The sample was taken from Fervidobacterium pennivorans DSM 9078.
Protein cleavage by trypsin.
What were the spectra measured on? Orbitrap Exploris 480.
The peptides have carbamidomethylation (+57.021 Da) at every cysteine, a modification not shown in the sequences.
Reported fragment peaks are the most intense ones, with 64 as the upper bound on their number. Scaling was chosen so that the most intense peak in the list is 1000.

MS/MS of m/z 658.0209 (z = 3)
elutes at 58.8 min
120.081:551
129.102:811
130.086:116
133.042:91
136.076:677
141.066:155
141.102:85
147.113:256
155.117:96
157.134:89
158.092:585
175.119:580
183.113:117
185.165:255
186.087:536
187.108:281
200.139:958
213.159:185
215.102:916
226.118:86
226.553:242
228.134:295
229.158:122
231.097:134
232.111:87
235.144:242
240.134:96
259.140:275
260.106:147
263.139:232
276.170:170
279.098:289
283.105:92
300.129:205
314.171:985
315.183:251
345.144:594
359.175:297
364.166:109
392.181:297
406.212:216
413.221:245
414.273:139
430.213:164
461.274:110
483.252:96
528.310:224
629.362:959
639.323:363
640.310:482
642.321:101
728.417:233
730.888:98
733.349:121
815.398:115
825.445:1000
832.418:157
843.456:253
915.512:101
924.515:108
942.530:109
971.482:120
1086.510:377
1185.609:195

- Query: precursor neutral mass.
  That works out to 1971.041 Da: (m/z − 1.00728) × 3.

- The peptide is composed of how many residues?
  18 residues long.

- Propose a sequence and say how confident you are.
  1) NANLVFKDQVDVPASNLK (0.99)

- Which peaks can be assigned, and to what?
  120.081 → F immonium
129.102 → y1-H2O
130.086 → y1-NH3
147.113 → y1
158.092 → a2
186.087 → b2
283.105 → b3-NH3
300.129 → b3
314.171 → int(VDV)
315.183 → y6++
461.274 → y4
483.252 → int(PASNL)
629.362 → y6
642.321 → b6-NH3
730.888 → y13++
825.445 → y8-H2O
843.456 → y8
924.515 → y9-H2O
942.530 → y9
1185.609 → y11

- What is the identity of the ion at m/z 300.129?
  m/z 300.129, ion b3, the first 3 residues (NAN), charge 1+.

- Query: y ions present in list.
  y1, y4, y6, y8, y9, y11 and y13.